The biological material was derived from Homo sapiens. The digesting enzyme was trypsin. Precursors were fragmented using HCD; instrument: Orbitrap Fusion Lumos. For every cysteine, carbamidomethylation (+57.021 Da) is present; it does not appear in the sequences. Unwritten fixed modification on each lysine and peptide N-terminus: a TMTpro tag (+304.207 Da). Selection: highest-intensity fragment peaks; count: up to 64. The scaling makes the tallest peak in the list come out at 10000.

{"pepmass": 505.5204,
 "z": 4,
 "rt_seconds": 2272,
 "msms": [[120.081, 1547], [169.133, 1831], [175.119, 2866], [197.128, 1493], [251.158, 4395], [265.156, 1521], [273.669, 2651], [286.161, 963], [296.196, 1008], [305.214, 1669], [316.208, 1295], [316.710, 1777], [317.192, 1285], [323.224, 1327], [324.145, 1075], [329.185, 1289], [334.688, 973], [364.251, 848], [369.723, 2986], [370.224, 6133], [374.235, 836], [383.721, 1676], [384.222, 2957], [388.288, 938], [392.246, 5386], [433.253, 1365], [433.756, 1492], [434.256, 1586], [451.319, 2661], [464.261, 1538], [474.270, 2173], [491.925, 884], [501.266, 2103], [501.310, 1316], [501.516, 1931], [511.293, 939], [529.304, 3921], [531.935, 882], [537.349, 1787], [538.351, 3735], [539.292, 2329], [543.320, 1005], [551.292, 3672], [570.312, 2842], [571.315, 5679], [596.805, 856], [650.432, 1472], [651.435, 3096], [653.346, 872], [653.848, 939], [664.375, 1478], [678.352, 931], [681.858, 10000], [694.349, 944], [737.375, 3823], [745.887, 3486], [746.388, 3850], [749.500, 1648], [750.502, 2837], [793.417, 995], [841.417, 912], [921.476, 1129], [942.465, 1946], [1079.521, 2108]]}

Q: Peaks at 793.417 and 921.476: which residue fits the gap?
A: The gap is 128.059, which matches glutamine (Q), residue mass 128.059.

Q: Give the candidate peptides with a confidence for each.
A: SHQGLDRQELSFAAR
Confidence: 99%

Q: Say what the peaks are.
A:
175.119	y1
317.192	y3
464.261	y4
551.292	y5
664.375	y6
793.417	y7
921.476	y8
539.292	y9^2
596.805	y10^2
653.346	y11^2
681.858	y12^2
745.887	y13^2
392.246	b1
529.304	b2
265.156	b2^2
329.185	b3^2
678.352	b9^2
737.375	y13-NH3^2
511.293	b2-H2O
364.251	a1
501.310	a2
501.266	parent-NH3^4
120.081	imm(F)
305.214	cleaved tag
501.516	parent-NH3^4 iso1
653.848	y11^2 iso1
746.388	y13^2 iso1

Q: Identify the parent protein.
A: Fatty acid synthase (FASN, P49327), residues 2407 to 2421.